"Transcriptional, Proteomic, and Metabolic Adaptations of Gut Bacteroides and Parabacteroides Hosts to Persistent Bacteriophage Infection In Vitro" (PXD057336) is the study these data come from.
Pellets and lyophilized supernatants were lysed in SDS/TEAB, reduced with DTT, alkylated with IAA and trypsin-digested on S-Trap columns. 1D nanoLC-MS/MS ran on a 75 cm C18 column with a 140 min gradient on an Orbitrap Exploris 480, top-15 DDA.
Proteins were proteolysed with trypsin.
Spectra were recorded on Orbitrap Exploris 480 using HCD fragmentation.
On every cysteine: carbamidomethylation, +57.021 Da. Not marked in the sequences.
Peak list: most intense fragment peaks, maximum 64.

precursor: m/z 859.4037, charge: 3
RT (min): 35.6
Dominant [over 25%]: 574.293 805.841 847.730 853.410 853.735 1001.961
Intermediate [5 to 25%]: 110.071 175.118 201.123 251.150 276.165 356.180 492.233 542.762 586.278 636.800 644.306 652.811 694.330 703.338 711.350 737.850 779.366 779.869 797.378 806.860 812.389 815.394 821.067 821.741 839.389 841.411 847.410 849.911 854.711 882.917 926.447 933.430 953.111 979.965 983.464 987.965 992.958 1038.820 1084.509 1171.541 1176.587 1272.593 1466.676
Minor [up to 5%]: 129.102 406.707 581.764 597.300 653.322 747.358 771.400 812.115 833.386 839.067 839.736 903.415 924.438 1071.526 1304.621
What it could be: {"DIKREEFNGSQTSTGNTHPSNTR": "99%"}
PTMs: none
Matched intensity: 70%
Backbone bonds with an ion: 12 of 22
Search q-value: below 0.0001
Residues the ladder does not order: I2-E6, F7-Q11, P19-N21
Peak labels:
y1	175.118
y2	276.165
y5	574.293
y6	711.350
y6 2+	356.180
y7	812.389
y7 2+	406.707
y8	926.447
y9	983.464
y9 2+	492.233
y10	1084.509
y10 2+	542.762
y11	1171.541
y11 2+	586.278
y12	1272.593
y12 2+	636.800
y17 2+	903.415
y22 3+	821.067
b6	771.400
b11	1304.621
b11 2+	652.811
b12 2+	703.338
b14 2+	797.378
b16 2+	882.917
b17 2+	933.430
b18 2+	1001.961
y6-NH3	694.330
b9-H2O	1071.526
b11-NH3 2+	644.306
b13-H2O 2+	737.850
b17-H2O 2+	924.438
b18-H2O 2+	992.958
a2	201.123
precursor-H2O 3+	853.410
precursor-NH3 3+	853.735
imm H	110.071